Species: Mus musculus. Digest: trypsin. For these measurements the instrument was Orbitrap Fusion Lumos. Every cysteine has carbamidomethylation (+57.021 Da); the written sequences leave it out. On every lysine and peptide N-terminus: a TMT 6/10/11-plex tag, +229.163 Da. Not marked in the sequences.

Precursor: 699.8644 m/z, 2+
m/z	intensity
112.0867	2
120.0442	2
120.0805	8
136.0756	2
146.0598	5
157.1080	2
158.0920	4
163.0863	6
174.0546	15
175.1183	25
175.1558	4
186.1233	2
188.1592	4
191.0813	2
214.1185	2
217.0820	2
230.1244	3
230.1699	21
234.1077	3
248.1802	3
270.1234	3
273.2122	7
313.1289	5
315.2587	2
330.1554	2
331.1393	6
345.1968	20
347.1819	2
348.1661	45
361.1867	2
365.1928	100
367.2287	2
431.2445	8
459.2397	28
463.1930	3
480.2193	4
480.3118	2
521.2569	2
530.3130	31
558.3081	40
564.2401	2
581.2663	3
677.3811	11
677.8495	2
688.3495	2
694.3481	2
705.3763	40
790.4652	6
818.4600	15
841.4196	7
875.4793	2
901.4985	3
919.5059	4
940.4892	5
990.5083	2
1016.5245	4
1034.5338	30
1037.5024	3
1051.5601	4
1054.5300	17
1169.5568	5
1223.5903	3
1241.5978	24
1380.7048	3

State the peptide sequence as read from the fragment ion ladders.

Converting the precursor at m/z 699.8644 (2+) to neutral mass gives 1397.714 Da.

From the C-terminus, the y series, with water plus one proton (19.018) as its origin:
y1 175.1183: +156.1005 = R
y2 365.1928: +190.0745 = W(+3.99)
y3 480.2193: +115.0265 = D
y4 581.2663: +101.0470 = T
y5 694.3481: +113.0818 = L/I
y6 841.4196: +147.0715 = F
y7 940.4892: +99.0696 = V
y8 1054.5300: +114.0408 = N
Mass difference, last y ion to MH+: 344.19 = D with the terminal +229.16

b ions in order from the N-terminus, measured from a proton (1.007):
b1 345.1968: +344.1895 = D with the terminal +229.16
b2 459.2397: +114.0429 = N
b3 558.3081: +99.0684 = V
b4 705.3763: +147.0682 = F
b5 818.4600: +113.0837 = L/I
b6 919.5059: +101.0459 = T
b7 1034.5338: +115.0279 = D
Delta mass, final b ion to full peptide (MH+ minus water): 346.18 = a stretch of undetermined residues

The peptide comes out as DNVFLTDW[+3.9949]R, calculated mass 1397.714 Da. Caveat: nothing in these steps tells L from I.

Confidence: 90%
Peaks accounted for:
ion	m/z
R-NH3 immonium	112.0867
F immonium	120.0805
y1-H2O	157.1080
y1-NH3	158.0920
y1	175.1183
int NV-CO	186.1233
int NV	214.1185
int TD	217.0820
cleaved tag	230.1699
b1	345.1968
y2-H2O	347.1819
y2-NH3	348.1661
int NVF	361.1867
y2	365.1928
a2	431.2445
b2	459.2397
y3-NH3	463.1930
y3	480.2193
a3	530.3130
b3	558.3081
y4-NH3	564.2401
y4	581.2663
a4	677.3811
b4-NH3	688.3495
y5	694.3481
b4	705.3763
a5	790.4652
b5	818.4600
y6	841.4196
b6-H2O	901.4985
b6	919.5059
y7	940.4892
b7-H2O	1016.5245
b7	1034.5338
y8-NH3	1037.5024
y8	1054.5300